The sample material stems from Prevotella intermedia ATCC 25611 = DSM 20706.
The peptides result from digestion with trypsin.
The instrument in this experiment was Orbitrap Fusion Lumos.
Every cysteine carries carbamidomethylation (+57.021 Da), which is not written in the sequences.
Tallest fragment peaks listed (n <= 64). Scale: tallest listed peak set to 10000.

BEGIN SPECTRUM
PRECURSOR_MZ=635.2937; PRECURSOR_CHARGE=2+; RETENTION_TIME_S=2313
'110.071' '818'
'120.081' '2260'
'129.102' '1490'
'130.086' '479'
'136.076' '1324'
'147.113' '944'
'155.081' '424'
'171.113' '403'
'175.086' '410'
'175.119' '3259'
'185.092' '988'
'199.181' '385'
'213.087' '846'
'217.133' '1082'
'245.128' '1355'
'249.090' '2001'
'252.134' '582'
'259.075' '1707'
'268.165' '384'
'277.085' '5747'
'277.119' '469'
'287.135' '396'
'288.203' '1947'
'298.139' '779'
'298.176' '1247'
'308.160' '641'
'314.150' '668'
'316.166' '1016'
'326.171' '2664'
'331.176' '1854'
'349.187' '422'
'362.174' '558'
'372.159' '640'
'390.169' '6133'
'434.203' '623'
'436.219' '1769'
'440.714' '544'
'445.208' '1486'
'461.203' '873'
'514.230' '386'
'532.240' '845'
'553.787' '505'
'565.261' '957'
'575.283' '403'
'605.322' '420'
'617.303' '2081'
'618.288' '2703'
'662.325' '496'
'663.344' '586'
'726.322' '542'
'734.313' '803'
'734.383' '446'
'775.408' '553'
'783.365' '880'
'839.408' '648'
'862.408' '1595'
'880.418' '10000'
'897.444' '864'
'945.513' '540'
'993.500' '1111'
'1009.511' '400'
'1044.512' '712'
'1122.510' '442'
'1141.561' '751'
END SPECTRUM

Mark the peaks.
y7 880.418
b3 390.169
b2 277.085
y5-H2O 618.288
b3-CH4SO 326.171
Imm-F 120.081
a2 249.090
y2-H2O 331.176
y3 436.219
b2-H2O 259.075
y7-H2O 862.408
y1-H2O 129.102
internal-PFAE 445.208
internal-PF 245.128
y8 993.500
internal-PF-CO 217.133
internal-PFA 316.166
y4 565.261
y1 147.113
y6 783.365
b2-CH4SO 213.087
internal-PFAES 532.240
internal-PFAESW[Oxidation] 734.313
b3-H2O 372.159
a3 362.174
y7^2 440.714
y1-NH3 130.086
y2 349.187

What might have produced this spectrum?
M[Oxidation]EIPFAESW[Oxidation]K
Estimated confidence: high
Close rivals: nothing close